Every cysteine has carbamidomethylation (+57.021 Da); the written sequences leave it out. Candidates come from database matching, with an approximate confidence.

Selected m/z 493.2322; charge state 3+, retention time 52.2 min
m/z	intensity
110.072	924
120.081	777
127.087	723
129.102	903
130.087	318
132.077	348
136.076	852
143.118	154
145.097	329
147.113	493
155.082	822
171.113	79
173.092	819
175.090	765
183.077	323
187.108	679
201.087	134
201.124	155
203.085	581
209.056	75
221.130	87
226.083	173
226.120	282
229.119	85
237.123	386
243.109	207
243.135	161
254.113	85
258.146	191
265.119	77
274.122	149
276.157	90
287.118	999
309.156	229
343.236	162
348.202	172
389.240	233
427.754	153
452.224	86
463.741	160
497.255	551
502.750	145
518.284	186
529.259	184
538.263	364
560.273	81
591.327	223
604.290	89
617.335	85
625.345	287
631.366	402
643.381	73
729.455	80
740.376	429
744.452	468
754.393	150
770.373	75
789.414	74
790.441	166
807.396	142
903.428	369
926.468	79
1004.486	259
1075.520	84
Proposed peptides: {"EAAMATYDKPIHM": 0.99}
Modifications: none | Molecular formula: C64H100N16O20S2 | Theoretical neutral mass: 1476.6741 Da | Precursor mass error: +0.4 ppm | Matched intensity: 35% | Stretches of unproven order: E1-A2, A3-M4, P10-I11, H12-M13
What each peak is: H immonium 110.072; Y immonium 136.076; a2 173.092; b2-H2O 183.077; b2 201.087; b3-H2O 254.113; internal AAM 274.122; y2 287.118; internal PIH 348.202; y7^2 452.224; y4 497.255; y8^2 502.750; y9-H2O^2 529.259; y9^2 538.263; y5 625.345; y6 740.376; y8 1004.486; y9 1075.520

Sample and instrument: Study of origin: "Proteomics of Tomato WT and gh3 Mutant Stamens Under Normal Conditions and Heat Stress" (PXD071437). Source organism: Solanum lycopersicum. Sample conditions: strain: Micro-Tom; material: stamens from 10 mm floral buds. Digestion protease: trypsin. Run on Q Exactive.